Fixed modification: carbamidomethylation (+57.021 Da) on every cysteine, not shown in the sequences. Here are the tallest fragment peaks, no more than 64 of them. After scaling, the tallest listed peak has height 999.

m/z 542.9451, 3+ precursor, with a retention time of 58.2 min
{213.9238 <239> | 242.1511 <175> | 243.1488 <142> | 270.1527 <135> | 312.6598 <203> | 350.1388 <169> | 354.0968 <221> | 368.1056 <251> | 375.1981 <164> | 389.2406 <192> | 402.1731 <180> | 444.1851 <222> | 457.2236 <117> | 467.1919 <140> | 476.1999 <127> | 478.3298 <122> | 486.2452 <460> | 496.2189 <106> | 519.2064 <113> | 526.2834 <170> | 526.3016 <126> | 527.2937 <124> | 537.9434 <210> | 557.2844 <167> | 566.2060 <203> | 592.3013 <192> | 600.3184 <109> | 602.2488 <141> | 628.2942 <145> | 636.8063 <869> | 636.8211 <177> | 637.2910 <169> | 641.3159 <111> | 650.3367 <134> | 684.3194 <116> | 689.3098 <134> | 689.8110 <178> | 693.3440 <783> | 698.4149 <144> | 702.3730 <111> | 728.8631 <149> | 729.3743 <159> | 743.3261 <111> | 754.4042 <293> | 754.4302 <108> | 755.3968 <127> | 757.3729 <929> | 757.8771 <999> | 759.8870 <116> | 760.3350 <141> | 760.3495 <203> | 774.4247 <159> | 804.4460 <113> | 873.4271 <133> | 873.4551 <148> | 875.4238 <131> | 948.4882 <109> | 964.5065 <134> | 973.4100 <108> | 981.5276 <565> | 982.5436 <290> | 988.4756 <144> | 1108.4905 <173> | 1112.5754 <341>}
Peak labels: y13++ M+1 at 757.8771; y13++ at 757.3729; y10++ at 636.8063; y11++ at 693.3440; y8 at 981.5276; y12+++ at 486.2452; y9 at 1112.5754; y6 at 754.4042; b7 at 760.3495; y3 at 389.2406; b3 at 242.1511; y12++ at 728.8631; b6-H2O at 628.2942; y8-NH3 at 964.5065; b8 at 873.4271; internal ALCM at 476.1999; y4 at 526.3016; b12++ at 684.3194; y5 at 641.3159; b7-NH3 at 743.3261
Sequence: IGALCMNIIDHELK
Confidence: 99%
Chemical formula: C70H119N19O21S2 | Calculated monoisotopic mass: 1625.8269 Da | Explained intensity: 50% | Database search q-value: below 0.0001 | From protein: Kinesin-associated protein 3 (KIFAP3, Q92845) | Protein positions: 219-232 | Taxon: Homo sapiens | Neutral mass: 1625.813 Da | Residues the ladder does not order: L13-K14

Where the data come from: Sample organism: Homo sapiens. Proteins were digested with trypsin. What were the spectra measured on? autoflex.